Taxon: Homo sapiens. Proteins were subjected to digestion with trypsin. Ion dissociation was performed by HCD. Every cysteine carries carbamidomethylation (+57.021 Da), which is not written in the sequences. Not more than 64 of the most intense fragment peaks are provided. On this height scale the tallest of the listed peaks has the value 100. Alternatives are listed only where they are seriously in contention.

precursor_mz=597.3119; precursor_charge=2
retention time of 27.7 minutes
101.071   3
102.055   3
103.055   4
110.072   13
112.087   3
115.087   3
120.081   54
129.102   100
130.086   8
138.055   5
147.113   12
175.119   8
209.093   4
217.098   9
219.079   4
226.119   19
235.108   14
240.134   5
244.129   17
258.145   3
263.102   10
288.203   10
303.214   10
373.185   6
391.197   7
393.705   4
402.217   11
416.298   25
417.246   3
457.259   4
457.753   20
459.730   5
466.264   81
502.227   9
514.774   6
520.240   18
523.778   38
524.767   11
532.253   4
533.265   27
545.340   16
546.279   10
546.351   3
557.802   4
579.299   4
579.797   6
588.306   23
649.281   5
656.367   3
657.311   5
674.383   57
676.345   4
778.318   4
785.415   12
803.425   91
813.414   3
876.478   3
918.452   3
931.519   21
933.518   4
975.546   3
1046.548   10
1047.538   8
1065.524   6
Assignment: FDKEEEIRK - 0.99
Calculated mass: 1192.6088 Da | Observed mass: 1192.609 Da | Order taken from the database: none
Identified fragments: imm E (102.06), imm R-NH3 (112.09), imm F (120.08), y1-H2O (129.10), y1-NH3 (130.09), y1 (147.11), a2 (235.11), int. KE-H2O (240.13), int. DK (244.13), int. KE (258.15), b2 (263.10), y2 (303.21), b3-H2O (373.19), b3 (391.20), y6-NH3++ (393.71), y6++ (402.22), y3 (416.30), y7-H2O++ (457.26), y7-NH3++ (457.75), y7++ (466.26), b4-H2O (502.23), y8-H2O++ (514.77), b4 (520.24), y8++ (523.78), y4 (545.34), prec-H2O++ (588.31), b5 (649.28), y5-H2O (656.37), y5 (674.38), b6 (778.32), y6-H2O (785.42), y6 (803.43), y7 (931.52), y8 (1046.55)